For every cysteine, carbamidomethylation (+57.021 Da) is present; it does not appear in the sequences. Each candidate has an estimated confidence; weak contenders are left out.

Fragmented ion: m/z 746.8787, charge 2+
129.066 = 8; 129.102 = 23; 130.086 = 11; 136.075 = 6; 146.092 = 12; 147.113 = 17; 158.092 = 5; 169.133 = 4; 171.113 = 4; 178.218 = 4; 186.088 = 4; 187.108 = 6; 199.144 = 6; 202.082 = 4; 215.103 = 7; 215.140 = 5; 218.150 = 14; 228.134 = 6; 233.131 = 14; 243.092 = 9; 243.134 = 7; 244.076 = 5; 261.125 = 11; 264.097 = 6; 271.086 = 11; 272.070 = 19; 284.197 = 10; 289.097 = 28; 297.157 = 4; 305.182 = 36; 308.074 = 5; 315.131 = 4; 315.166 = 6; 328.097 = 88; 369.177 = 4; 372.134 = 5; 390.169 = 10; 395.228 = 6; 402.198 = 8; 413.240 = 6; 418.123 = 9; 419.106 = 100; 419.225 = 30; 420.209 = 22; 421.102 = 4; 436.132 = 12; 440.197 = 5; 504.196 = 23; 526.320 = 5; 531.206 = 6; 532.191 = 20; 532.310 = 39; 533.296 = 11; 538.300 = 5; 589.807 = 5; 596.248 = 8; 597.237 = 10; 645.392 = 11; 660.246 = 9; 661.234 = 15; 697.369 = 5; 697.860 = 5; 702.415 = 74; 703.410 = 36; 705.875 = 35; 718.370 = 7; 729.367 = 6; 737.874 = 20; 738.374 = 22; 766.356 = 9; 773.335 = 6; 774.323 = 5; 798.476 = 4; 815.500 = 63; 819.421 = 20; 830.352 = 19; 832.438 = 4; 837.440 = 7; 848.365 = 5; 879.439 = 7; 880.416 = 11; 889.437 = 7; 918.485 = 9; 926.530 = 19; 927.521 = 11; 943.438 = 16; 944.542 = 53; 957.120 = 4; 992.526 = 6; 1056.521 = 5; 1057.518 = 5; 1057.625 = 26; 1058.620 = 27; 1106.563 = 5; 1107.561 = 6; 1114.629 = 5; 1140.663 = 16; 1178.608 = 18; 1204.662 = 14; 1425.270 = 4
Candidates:
1. QCM[Oxidation]IELGILNSAK - high
PTMs: oxidation on M3; Chemical formula: C62H109N17O21S2; Measured neutral mass: 1491.743 Da; Order not fixed by the main ion series: Q1-C2
Annotation:
129.102,y1-H2O
130.086,y1-NH3
147.113,y1
171.113,int. LG
202.082,int. NS
215.140,int. IE-CO
218.150,y2
228.134,int. LN
233.131,int. M[Oxidation]I-CO
243.134,int. IE
261.125,int. M[Oxidation]I
271.086,b2-H2O
272.070,b2-NH3
284.197,int. LGI
289.097,b2
297.157,int. LNS-H2O
305.182,y3
308.074,int. CM[Oxidation]
315.166,int. LNS
372.134,b3-CH4SO
390.169,int. M[Oxidation]IE
402.198,y4-NH3
413.240,int. IELG
418.123,b3-H2O
419.106,b3-NH3
419.225,y4
436.132,b3
531.206,b4-H2O
532.191,b4-NH3
532.310,y5
645.392,y6
660.246,b5-H2O
661.234,b5-NH3
702.415,y7
737.874,prec-H2O(2+)
738.374,prec-H2O(2+) 13C
773.335,b6-H2O
774.323,b6-NH3
798.476,y8-NH3
815.500,y8
830.352,b7-H2O
848.365,b7
926.530,y9-H2O
927.521,y9-NH3
943.438,b8-H2O
944.542,y9
1056.521,b9-H2O
1057.518,b9-H2O 13C
1057.625,y10
1058.620,y10 13C
1140.663,y11-CH4SO
1204.662,y11

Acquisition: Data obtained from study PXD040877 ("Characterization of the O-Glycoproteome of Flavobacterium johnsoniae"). This one is from Flavobacterium johnsoniae UW101. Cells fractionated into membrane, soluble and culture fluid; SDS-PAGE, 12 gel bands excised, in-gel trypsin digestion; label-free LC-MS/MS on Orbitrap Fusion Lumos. The sample: strain: UW101; extract: SDS-PAGE gel bands, trypsin digest. The proteins underwent trypsin digestion. Acquisition was done on Orbitrap Fusion Lumos.